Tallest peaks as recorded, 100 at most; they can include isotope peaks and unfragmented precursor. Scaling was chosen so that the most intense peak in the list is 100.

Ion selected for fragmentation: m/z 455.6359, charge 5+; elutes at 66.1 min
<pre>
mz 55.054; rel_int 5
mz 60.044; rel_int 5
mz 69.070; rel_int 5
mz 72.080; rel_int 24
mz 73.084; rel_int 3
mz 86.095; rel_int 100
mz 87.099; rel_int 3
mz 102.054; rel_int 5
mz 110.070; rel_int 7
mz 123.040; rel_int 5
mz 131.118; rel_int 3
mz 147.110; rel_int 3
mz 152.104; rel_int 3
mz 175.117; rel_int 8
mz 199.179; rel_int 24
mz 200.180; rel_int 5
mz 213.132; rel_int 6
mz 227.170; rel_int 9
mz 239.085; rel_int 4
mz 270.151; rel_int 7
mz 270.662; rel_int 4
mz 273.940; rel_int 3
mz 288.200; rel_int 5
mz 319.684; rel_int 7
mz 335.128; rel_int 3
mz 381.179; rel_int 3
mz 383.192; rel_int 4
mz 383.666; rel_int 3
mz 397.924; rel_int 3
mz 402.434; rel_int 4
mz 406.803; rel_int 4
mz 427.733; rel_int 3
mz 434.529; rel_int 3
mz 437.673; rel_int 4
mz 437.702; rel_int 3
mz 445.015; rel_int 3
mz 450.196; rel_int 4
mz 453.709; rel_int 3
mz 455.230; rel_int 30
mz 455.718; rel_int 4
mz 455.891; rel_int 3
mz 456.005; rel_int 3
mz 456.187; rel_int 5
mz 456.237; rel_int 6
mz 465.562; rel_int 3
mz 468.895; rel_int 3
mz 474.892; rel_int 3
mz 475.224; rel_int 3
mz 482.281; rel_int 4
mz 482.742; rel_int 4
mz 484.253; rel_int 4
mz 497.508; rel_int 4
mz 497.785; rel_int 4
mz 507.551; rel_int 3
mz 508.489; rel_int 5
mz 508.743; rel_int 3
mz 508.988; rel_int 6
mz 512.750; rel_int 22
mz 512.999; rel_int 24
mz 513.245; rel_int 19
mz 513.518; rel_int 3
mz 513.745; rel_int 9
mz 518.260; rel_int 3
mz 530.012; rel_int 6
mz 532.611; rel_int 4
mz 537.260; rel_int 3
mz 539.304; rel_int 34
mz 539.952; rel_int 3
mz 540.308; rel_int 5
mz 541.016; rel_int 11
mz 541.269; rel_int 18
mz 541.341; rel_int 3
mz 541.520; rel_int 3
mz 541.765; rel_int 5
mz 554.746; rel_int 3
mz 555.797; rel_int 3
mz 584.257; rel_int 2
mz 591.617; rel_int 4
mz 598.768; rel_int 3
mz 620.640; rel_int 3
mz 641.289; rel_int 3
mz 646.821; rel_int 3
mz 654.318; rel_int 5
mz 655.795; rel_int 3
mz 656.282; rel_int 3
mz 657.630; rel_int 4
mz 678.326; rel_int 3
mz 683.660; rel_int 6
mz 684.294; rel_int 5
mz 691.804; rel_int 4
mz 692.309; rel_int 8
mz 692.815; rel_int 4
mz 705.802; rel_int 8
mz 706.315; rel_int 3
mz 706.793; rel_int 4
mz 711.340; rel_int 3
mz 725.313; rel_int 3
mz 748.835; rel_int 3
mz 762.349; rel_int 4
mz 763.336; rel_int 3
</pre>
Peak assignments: 60.044 imm(S), 72.080 imm(V), 73.084 imm(V) iso1, 86.095 imm(L/I), 87.099 imm(L/I) iso1, 102.054 imm(E), 110.070 imm(H), 175.117 y1, 199.179 a2, 200.180 a2 iso1, 213.132 y3++, 227.170 b2, 270.151 y5++, 288.200 y2, 319.684 y6++, 482.281 y4, 482.742 y9-H2O++, 539.304 y5, 540.308 y5 iso1, 591.617 y16+++, 620.640 y17+++, 654.318 y18+++
Possible identities:
- LISTSEVILPNSENTVGGHLR with a potassium ion in place of a proton (+37.956 Da) (unlocalised)	tentative

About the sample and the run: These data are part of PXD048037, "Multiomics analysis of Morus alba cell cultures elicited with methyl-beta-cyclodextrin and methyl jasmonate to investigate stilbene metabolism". The sample analysed here came from Morus alba. Sample details: material: suspension culture cells; extract: total protein, phenol extraction, tryptic digest. Digestion: trypsin. Instrument: 6550 iFunnel Q-TOF LC/MS, CID.